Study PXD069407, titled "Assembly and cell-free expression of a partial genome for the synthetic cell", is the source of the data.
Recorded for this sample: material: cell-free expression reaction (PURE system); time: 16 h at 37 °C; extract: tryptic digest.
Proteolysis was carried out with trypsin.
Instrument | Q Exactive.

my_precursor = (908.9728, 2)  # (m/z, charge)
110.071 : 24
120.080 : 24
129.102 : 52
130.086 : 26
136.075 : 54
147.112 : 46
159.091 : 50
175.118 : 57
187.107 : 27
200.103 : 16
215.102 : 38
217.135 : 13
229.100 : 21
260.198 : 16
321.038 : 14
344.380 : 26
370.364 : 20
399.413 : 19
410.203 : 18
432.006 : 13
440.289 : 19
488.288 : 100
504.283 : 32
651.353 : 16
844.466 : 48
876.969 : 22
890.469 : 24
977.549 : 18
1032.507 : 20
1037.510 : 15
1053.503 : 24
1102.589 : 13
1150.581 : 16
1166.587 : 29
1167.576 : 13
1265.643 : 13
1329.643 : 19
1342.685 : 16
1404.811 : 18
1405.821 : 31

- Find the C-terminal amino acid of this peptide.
  Lysine, K.

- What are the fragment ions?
  147.112 is y1 +K, 260.198 is y2 +L, 488.288 is y4 +PM, 651.353 is y5 +Y, 977.549 is y8 +NVL, 215.102 is b2 +DV, 1053.503 is b9, 1166.587 is b10 +L, 1329.643 is b11 +Y, 129.102 is y1-H2O, 130.086 is y1-NH3, 1102.589 is b10-CH4SO, 187.107 is a2, 876.969 is precursor-CH4SO++, 229.100 is int. PM, 110.071 is imm(H), 136.075 is imm(Y)

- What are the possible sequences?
  DVLM(ox)EHVNVLYPMLK 0.99

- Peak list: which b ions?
  b2, b9, b10 and b11.

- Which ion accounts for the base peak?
  m/z 488.288: y4, the last 4 residues (PMLK), charge 1+.

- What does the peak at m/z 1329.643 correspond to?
  m/z 1329.643, ion b11, the first 11 residues (DVLMEHVNVLY), charge 1+.

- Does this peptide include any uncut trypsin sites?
  No missed sites.